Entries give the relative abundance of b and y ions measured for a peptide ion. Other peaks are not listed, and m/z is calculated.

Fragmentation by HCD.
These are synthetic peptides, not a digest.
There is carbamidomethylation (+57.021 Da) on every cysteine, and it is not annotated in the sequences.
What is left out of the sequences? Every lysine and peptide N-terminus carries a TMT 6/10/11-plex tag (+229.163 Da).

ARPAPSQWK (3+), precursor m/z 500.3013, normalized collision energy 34
#1 (229.1579 0.15) [b2++]
#2 (313.2028 0.23) [b4++]
#3 (361.7292 0.08) [b5++]
#4 (376.2757 0.73) [y1]
#5 (405.2452 0.19) [b6++]
#6 (437.7528 0.23) [y5++]
#7 (457.3084 0.08) [b2]
#8 (469.2745 0.38) [b7++]
#9 (562.3550 1.00) [y2]
#10 (625.3983 0.08) [b4]
#11 (690.4136 0.25) [y3]
#12 (777.4457 0.35) [y4]
#13 (874.4984 0.29) [y5]
#14 (937.5417 0.15) [b7]
#15 (1042.5883 0.12) [y7]

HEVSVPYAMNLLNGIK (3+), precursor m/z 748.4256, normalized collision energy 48
#1 (248.6395 0.04) [b2++]
#2 (298.1737 0.09) [b3++]
#3 (341.6897 0.19) [b4++]
#4 (367.2291 0.39) [b1]
#5 (376.2757 0.85) [y1]
#6 (391.2239 0.13) [b5++]
#7 (439.7503 0.14) [b6++]
#8 (489.3598 0.17) [y2]
#9 (496.2717 0.71) [b2]
#10 (546.3813 0.33) [y3]
#11 (595.3401 0.51) [b3]
#12 (660.4242 0.34) [y4]
#13 (682.3721 1.00) [b4]
#14 (773.5082 0.16) [y5]
#15 (781.4406 0.82) [b5]
#16 (878.4933 0.05) [b6]
#17 (1041.5566 0.05) [b7]
#18 (1112.5938 0.05) [b8]

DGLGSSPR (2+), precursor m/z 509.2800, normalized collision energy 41
#1 (175.1190 0.90) [y1]
#2 (272.1717 0.22) [y2]
#3 (345.1971 0.30) [b1]
#4 (402.2186 0.20) [b2]
#5 (503.2572 0.15) [y5]
#6 (515.3027 0.28) [b3]
#7 (572.3242 0.34) [b4]
#8 (616.3413 0.08) [y6]
#9 (659.3562 0.48) [b5]
#10 (673.3628 1.00) [y7]
#11 (746.3882 0.23) [b6]

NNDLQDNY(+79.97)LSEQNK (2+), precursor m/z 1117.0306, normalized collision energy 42
#1 (344.2131 0.30) [b1]
#2 (376.2757 0.43) [y1]
#3 (458.2561 0.18) [b2]
#4 (490.3187 0.17) [y2]
#5 (573.2830 1.00) [b3]
#6 (618.3773 0.13) [y3]
#7 (686.3671 0.14) [b4]
#8 (747.4199 0.05) [y4]
#9 (814.4257 0.13) [b5]
#10 (834.4518 0.14) [y5]
#11 (929.4526 0.15) [b6]
#12 (1043.4955 0.08) [b7]

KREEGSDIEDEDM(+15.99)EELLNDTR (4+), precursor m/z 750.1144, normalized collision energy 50
#1 (175.1190 0.29) [y1]
#2 (276.1666 1.00) [y2]
#3 (334.5430 0.01) [b4+++]
#4 (372.2682 0.03) [b2++]
#5 (382.5608 0.02) [b6+++]
#6 (391.1936 0.04) [y3]
#7 (420.9031 0.41) [b7+++]
#8 (436.7896 0.04) [b3++]
#9 (458.5978 0.01) [b8+++]
#10 (501.3109 0.07) [b4++]
#11 (501.6120 0.02) [b9+++]
#12 (505.2365 0.12) [y4]
#13 (529.8216 0.03) [b5++]
#14 (539.9543 0.04) [b10+++]
#15 (573.3376 0.06) [b6++]
#16 (587.4281 0.02) [b1]
#17 (618.3206 0.16) [y5]
#18 (630.8511 0.96) [b7++]
#19 (687.3931 0.05) [b8++]
#20 (731.4046 0.12) [y6]
#21 (751.9144 0.07) [b9++]
#22 (809.4279 0.18) [b10++]
#23 (860.4472 0.07) [y7]
#24 (873.9492 0.02) [b11++]
#25 (931.4626 0.05) [b12++]
#26 (989.4898 0.03) [y8]
#27 (1260.6948 0.02) [b7]

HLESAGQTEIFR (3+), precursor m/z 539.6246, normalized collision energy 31
#1 (175.1190 0.20) [y1]
#2 (240.6602 0.08) [b2++]
#3 (305.1815 0.43) [b3++]
#4 (322.1874 0.18) [y2]
#5 (348.6975 0.44) [b4++]
#6 (367.2291 0.53) [b1]
#7 (384.2161 0.17) [b5++]
#8 (412.7268 0.10) [b6++]
#9 (435.2714 0.20) [y3]
#10 (461.2431 0.05) [y8++]
#11 (476.7561 0.15) [b7++]
#12 (480.3132 0.29) [b2]
#13 (564.3140 0.37) [y4]
#14 (609.3558 0.34) [b3]
#15 (665.3617 1.00) [y5]
#16 (696.3878 0.30) [b4]
#17 (767.4249 0.22) [b5]
#18 (793.4203 0.24) [y6]
#19 (824.4464 0.31) [b6]
#20 (850.4418 0.69) [y7]
#21 (921.4789 0.23) [y8]
#22 (952.5049 0.07) [b7]
#23 (1008.5109 0.33) [y9]

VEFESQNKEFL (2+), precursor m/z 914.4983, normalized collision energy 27
#1 (329.2386 0.39) [b1]
#2 (458.2812 0.37) [b2]
#3 (605.3496 0.15) [b3]
#4 (710.8954 0.37) [b8++]
#5 (734.3922 0.29) [b4]
#6 (765.4708 0.09) [y4]
#7 (775.4167 0.99) [b9++]
#8 (821.4243 0.07) [b5]
#9 (848.9510 1.00) [b10++]
#10 (879.5137 0.13) [y5]
#11 (949.4828 0.09) [b6]
#12 (1007.5723 0.06) [y6]
#13 (1063.5258 0.04) [b7]
#14 (1094.6044 0.20) [y7]
#15 (1223.6470 0.11) [y8]
#16 (1370.7153 0.16) [y9]
#17 (1499.7579 0.15) [y10]

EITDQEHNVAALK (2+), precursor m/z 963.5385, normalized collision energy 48
#1 (359.2128 1.00) [b1]
#2 (376.2757 0.32) [y1]
#3 (472.2969 0.31) [b2]
#4 (489.3598 0.15) [y2]
#5 (541.7694 0.05) [b7++]
#6 (560.3969 0.10) [y3]
#7 (573.3445 0.16) [b3]
#8 (598.7909 0.04) [b8++]
#9 (631.4340 0.11) [y4]
#10 (688.3715 0.73) [b4]
#11 (730.5024 0.04) [y5]
#12 (816.4301 0.21) [b5]
#13 (844.5453 0.01) [y6]
#14 (945.4727 0.23) [b6]
#15 (1082.5316 0.05) [b7]
#16 (1196.5745 0.05) [b8]

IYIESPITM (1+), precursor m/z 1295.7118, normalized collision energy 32
#1 (251.1060 0.02) [y2]
#2 (343.2543 0.36) [b1]
#3 (461.2428 0.06) [y4]
#4 (506.3176 0.60) [b2]
#5 (548.2748 0.02) [y5]
#6 (619.4017 0.43) [b3]
#7 (748.4443 1.00) [b4]
#8 (835.4763 0.85) [b5]
#9 (932.5291 0.07) [b6]
#10 (1045.6132 0.23) [b7]
#11 (1146.6608 0.13) [b8]

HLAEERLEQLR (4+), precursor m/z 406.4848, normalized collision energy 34
#1 (175.1190 0.13) [y1]
#2 (184.1182 0.18) [b1++]
#3 (240.6602 0.07) [b2++]
#4 (276.1788 0.03) [b3++]
#5 (288.2030 0.04) [y2]
#6 (322.5171 0.01) [b6+++]
#7 (340.7001 0.02) [b4++]
#8 (367.2291 0.99) [b1]
#9 (405.2214 0.01) [b5++]
#10 (407.7483 0.09) [y6++]
#11 (416.2616 0.07) [y3]
#12 (472.2696 0.32) [y7++]
#13 (480.3132 0.09) [b2]
#14 (536.7909 0.53) [y8++]
#15 (545.3042 0.07) [y4]
#16 (572.3094 1.00) [y9++]
#17 (604.3353 0.03) [b8++]
#18 (628.8515 0.13) [y10++]
#19 (658.3882 0.05) [y5]
#20 (668.3646 0.02) [b9++]

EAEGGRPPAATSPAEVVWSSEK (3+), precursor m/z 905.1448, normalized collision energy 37
#1 (359.2128 0.19) [b1]
#2 (376.2757 0.43) [y1]
#3 (415.2219 0.10) [b6++]
#4 (430.2499 0.07) [b2]
#5 (505.3183 0.14) [y2]
#6 (547.7932 0.02) [b9++]
#7 (559.2925 0.14) [b3]
#8 (583.3118 0.03) [b10++]
#9 (592.3503 0.31) [y3]
#10 (616.3140 0.05) [b4]
#11 (633.8356 0.05) [b11++]
#12 (673.3354 0.05) [b5]
#13 (677.3516 0.12) [b12++]
#14 (679.3824 0.55) [y4]
#15 (725.8781 0.03) [b13++]
#16 (761.3966 0.16) [b14++]
#17 (810.4276 0.01) [y13++]
#18 (825.9179 1.00) [b15++]
#19 (829.4365 0.11) [b6]
#20 (865.4617 0.59) [y5]
#21 (875.4521 0.54) [b16++]
#22 (924.9863 0.35) [b17++]
#23 (926.4893 0.02) [b7]
#24 (942.9988 0.04) [y16++]
#25 (964.5301 0.26) [y6]
#26 (1018.0259 0.05) [b18++]
#27 (1049.5602 0.02) [y18++]
#28 (1061.5420 0.06) [b19++]
#29 (1063.5985 0.10) [y7]
#30 (1078.0709 0.06) [y19++]
#31 (1094.5792 0.02) [b9]
#32 (1142.5922 0.03) [y20++]
#33 (1165.6163 0.02) [b10]
#34 (1169.5792 0.04) [b21++]
#35 (1178.1107 0.06) [y21++]
#36 (1192.6411 0.04) [y8]
#37 (1263.6782 0.03) [y9]
#38 (1266.6639 0.02) [b11]
#39 (1353.6960 0.04) [b12]
#40 (1360.7310 0.08) [y10]
#41 (1447.7631 0.02) [y11]
#42 (1650.8285 0.06) [b15]
#43 (1749.8969 0.02) [b16]
#44 (1848.9653 0.02) [b17]
#45 (1884.9905 0.01) [y16]

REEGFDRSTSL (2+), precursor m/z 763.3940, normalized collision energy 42
#1 (132.1019 0.18) [y1]
#2 (219.1339 0.40) [y2]
#3 (386.2713 0.53) [b1]
#4 (482.2403 0.99) [b6++]
#5 (515.3139 0.14) [b2]
#6 (560.2908 0.30) [b7++]
#7 (563.3148 1.00) [y5]
#8 (644.3565 0.19) [b3]
#9 (654.3307 0.13) [b9++]
#10 (697.8467 0.43) [b10++]
#11 (701.3780 0.12) [b4]
#12 (848.4464 0.16) [b5]
#13 (882.4316 0.46) [y8]
#14 (963.4733 0.95) [b6]
#15 (1011.4742 0.17) [y9]
#16 (1140.5167 0.28) [y10]

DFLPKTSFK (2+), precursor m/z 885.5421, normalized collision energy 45
#1 (345.1971 1.00) [b1]
#2 (376.2757 0.16) [y1]
#3 (492.2656 0.62) [b2]
#4 (523.3442 0.08) [y2]
#5 (583.3709 0.06) [y6++]
#6 (605.3496 0.25) [b3]
#7 (610.3762 0.11) [y3]
#8 (702.4024 0.02) [b4]
#9 (711.4238 0.11) [y4]
#10 (1059.6603 0.03) [b5]
#11 (1068.6818 0.02) [y5]
#12 (1165.7345 0.11) [y6]

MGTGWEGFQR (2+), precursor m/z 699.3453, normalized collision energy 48
#1 (175.1190 1.00) [y1]
#2 (303.1775 0.13) [y2]
#3 (361.2107 0.38) [b1]
#4 (418.2321 0.26) [b2]
#5 (450.2459 0.04) [y3]
#6 (507.2674 0.44) [y4]
#7 (519.2798 0.26) [b3]
#8 (576.3013 0.58) [b4]
#9 (636.3100 0.05) [y5]
#10 (762.3806 0.23) [b5]
#11 (822.3893 0.02) [y6]
#12 (879.4108 0.05) [y7]
#13 (891.4232 0.11) [b6]
#14 (948.4446 0.10) [b7]
#15 (980.4584 0.01) [y8]
#16 (1037.4799 0.04) [y9]
#17 (1223.5717 0.02) [b9]